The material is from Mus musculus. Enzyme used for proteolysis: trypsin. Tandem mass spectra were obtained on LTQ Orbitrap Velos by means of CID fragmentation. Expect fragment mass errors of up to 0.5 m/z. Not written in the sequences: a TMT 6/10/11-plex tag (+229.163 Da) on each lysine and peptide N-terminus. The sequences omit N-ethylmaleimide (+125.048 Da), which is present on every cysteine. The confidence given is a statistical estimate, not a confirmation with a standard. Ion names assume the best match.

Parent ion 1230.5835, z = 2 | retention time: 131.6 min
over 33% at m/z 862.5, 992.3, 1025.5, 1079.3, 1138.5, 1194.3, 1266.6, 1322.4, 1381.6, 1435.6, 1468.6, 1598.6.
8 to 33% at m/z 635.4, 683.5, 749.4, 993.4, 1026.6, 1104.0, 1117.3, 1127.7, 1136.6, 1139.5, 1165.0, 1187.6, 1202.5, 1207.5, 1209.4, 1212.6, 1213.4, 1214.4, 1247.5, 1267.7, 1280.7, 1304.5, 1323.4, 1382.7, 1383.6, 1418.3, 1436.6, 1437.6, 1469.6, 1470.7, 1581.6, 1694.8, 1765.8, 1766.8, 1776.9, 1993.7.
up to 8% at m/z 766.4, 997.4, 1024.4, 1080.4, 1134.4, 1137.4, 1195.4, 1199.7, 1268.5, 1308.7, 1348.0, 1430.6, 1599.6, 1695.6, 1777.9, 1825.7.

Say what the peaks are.
766.4 is y6, 992.3 is y8 +PE, 1079.3 is y9 +S, 1194.3 is y10 +D, 1322.4 is y11 +Q, 1435.6 is y12 +L, 1598.6 is y13 +Y, 1825.7 is y15 +NL, 635.4 is b3 +EYL, 749.4 is b4 +N, 862.5 is b5 +L, 1025.5 is b6 +Y, 1138.5 is b7 +L, 1266.6 is b8 +Q, 1381.6 is b9 +D, 1468.6 is b10 +S, 1694.8 is b12 +PE, 1765.8 is b13 +A, 1304.5 is y11-H2O, 1581.6 is y13-NH3, 993.4 is y8 13C, 1026.6 is b6 13C, 1080.4 is y9 13C, 1139.5 is b7 13C, 1195.4 is y10 13C, 1267.7 is b8 13C, 1323.4 is y11 13C, 1382.7 is b9 13C, 1436.6 is y12 13C, 1469.6 is b10 13C, 1599.6 is y13 13C, 1695.6 is b12 13C, 1766.8 is b13 13C

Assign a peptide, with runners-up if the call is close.
  EYLNLYLQDSPEACDYGL (99%)